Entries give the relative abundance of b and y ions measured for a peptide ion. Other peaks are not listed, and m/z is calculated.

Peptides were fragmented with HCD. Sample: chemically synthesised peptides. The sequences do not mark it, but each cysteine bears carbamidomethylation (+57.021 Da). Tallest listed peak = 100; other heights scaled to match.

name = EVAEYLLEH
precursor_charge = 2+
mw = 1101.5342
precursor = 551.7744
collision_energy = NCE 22
     Peak       m/z Abundance annotation
        1   156.077        12        y1
        2   229.118        36        b2
        3   285.119        18        y2
        4   300.155         7        b3
        5   337.679         2     y5 2+
        6   398.203        45        y3
        7   402.200         5     y6 2+
        8   429.198         9        b4
        9   437.719        23     y7 2+
       10   487.253         3     y8 2+
       11   511.287        54        y4
       12   592.261         2        b5
       13   674.351       100        y5
       14   705.345         2        b6
       15   803.393        35        y6
       16   818.429         1        b7
       17   874.430        93        y7
       18   947.472         1        b8
       19   973.499         1        y8

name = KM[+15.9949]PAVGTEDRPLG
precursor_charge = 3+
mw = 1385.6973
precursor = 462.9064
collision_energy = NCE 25
     Peak       m/z Abundance annotation
        1   189.123         2        y2
        2   222.617         1     b4 2+
        3   276.138         5        b2
        4   286.176         3        y3
        5   300.662         2     b6 2+
        6   343.677         2     y6 2+
        7   351.186         3     b7 2+
        8   373.190         2        b3
        9   394.201        11     y7 2+
       10   422.712         3     y8 2+
       11   444.228        19        b4
       12   543.296       100        b5
       13   551.271         9    b10 2+
       14   556.291         2    y11 2+
       15   557.304        31        y5
       16   600.317        16        b6
       17   656.340        16    b12 2+
       18   686.347        25        y6
       19   701.365         4        b7
       20   787.394         4        y7
       21   844.416         7        y8

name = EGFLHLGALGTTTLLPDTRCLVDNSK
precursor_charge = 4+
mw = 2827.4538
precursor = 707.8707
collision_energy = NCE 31
     Peak       m/z Abundance annotation
        1   147.113        10        y1
        2   187.071         4        b2
        3   234.145         9        y2
        4   334.140         5        b3
        5   348.188        18        y3
        6   349.187         2     b6 2+
        7   435.547         6    y11 3+
        8   463.215         8        y4
        9   546.777        58     y9 2+
       10   548.793         2    b11 2+
       11   562.283         4        y5
       12   584.283         7        b5
       13   604.290         6    y10 2+
       14   652.817       100    y11 2+
       15   665.362         3    b19 3+
       16   675.367         4        y6
       17   692.365         3    y19 3+
       18   697.367         9        b6
       19   709.359        40    y12 2+
       20   711.372         3    y20 3+
       21   754.388         5        b7
       22   765.901        29    y13 2+
       23   816.425        27    y14 2+
       24   825.425        14        b8
       25   866.949        12    y15 2+
       26   881.471         2    y24 3+
       27   900.478         2    y25 3+
       28   917.472         3    y16 2+
       29   919.488         2    b18 2+
       30   938.509        10        b9
       31   945.983         6    y17 2+
       32   991.499         2        y8
       33   995.531        11       b10
       34  1002.525         2    y18 2+
       35  1092.547         5        y9
       36  1096.579         5       b11
       37  1123.096         2    y21 2+
       38  1304.626        12       y11

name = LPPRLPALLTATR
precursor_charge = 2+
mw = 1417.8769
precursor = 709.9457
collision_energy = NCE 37
     Peak       m/z Abundance annotation
        1   175.119       100        y1
        2   211.144        25        b2
        3   464.298        25        b4
        4   561.336        12        y5
        5   604.877        17    y11 2+
        6   622.890        10    b12 2+
        7   653.404        46    y12 2+
        8   745.457        13        y7
        9   745.472        13        b7
       10   842.509        66        y8
       11   858.556        14        b8
       12   955.594        43        y9
       13   971.640        12        b9
       14  1143.725        10       b11

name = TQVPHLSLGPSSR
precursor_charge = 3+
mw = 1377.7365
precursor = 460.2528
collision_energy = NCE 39
     Peak       m/z Abundance annotation
        1   175.119        44        y1
        2   223.622        10     y4 2+
        3   230.114        45        b2
        4   262.151        11        y2
        5   329.182        10        b3
        6   349.183        27        y3
        7   446.236        30        y4
        8   477.262        29     y9 2+
        9   503.257        60        y5
       10   525.788        13    y10 2+
       11   563.294         4        b5
       12   616.341        25        y6
       13   703.373       100        y7
       14   816.457        65        y8
       15   953.516        19        y9
       16  1050.569         9       y10

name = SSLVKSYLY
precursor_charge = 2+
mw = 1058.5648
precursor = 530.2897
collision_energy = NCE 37
     Peak       m/z Abundance annotation
        1   175.071        27        b2
        2   182.081       100        y1
        3   288.155        33        b3
        4   295.165        21        y2
        5   387.224        18        b4
        6   458.229         2        y3
        7   515.319         6        b5
        8   545.261         1        y4
        9   602.351        16        b6
       10   673.356        27        y5
       11   765.414        12        b7
       12   772.424        13        y6
       13   878.498         3        b8
       14   885.508         3        y7

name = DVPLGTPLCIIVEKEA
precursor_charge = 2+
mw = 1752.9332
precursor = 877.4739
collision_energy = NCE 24
     Peak       m/z Abundance annotation
        1   215.103         2        b2
        2   219.098         1        y2
        3   312.155         4        b3
        4   347.193         3        y3
        5   425.239         2        b4
        6   476.235         4        y4
        7   482.261         2        b5
        8   575.304         4        y5
        9   583.309         5        b6
       10   586.323         1    y10 2+
       11   636.847         1    y11 2+
       12   665.358         1    y12 2+
       13   688.388         2        y6
       14   721.900         1    y13 2+
       15   770.426       100    y14 2+
       16   793.445         1        b8
       17   801.472         1        y7
       18   819.960         1    y15 2+
       19   832.950         1    b15 2+
       20   961.502         1        y8
       21  1066.560         1       b10
       22  1074.586         1        y9
       23  1171.639         9       y10
       24  1179.644         1       b11
       25  1272.687         1       y11
       26  1278.713         1       b12
       27  1329.708         3       y12
       28  1407.755         1       b13
       29  1442.792         1       y13
       30  1539.845         1       y14

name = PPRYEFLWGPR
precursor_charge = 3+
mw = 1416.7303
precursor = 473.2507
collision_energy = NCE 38
     Peak       m/z Abundance annotation
        1   175.119        20        y1
        2   195.113         3        b2
        3   258.140         2     y4 2+
        4   272.172        11        y2
        5   322.164        18     b5 2+
        6   329.193        51        y3
        7   351.214         4        b3
        8   395.698         6     b6 2+
        9   514.277         3        b4
       10   515.273        77        y4
       11   612.320         6     y9 2+
       12   622.317         1    b10 2+
       13   628.357        18        y5
       14   643.320        32        b5
       15   660.846       100    y10 2+
       16   775.425        10        y6
       17   790.388        22        b6
       18   903.472         7        b7
       19   904.468         8        y7
       20  1067.531        11        y8

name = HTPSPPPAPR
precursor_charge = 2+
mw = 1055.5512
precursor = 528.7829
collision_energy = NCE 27
     Peak       m/z Abundance annotation
        1   175.119         1        y1
        2   239.114        74        b2
        3   272.172         1        y2
        4   317.687         5     y6 2+
        5   361.203         1     y7 2+
        6   409.730         3     y8 2+
        7   423.199         2        b4
        8   440.262         1        y4
        9   460.253         6     y9 2+
       10   537.314         1        y5
       11   634.367         6        y6
       12   721.399         3        y7
       13   785.394         1        b8
       14   818.452       100        y8
       15   919.500         5        y9